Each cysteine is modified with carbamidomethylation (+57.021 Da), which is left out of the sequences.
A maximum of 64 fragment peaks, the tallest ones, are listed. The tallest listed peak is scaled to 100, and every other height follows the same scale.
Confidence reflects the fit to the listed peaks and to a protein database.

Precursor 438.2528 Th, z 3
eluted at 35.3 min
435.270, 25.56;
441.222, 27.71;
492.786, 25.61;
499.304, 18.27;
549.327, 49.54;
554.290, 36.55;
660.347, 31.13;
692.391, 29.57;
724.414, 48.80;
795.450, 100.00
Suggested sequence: YQIIAGLIEHR
Assignment confidence: 90%
Error: +5.1 ppm; Explained intensity: 45%; Cleavages seen: 3 of 10; Neutral mass: 1311.737 Da; Stretches of unproven order: Y1-I4, G6-I8, E9-R11
Peak annotations:
435.270, 25.56 (?);
441.222, 27.71 (y3);
492.786, 25.61 (?);
499.304, 18.27 (?);
549.327, 49.54 (?);
554.290, 36.55 (?);
660.347, 31.13 (?);
692.391, 29.57 (?);
724.414, 48.80 (y6);
795.450, 100.00 (y7)

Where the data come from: The sample derives from Arabidopsis thaliana. The digesting enzyme was trypsin. MS/MS acquired on Q Exactive.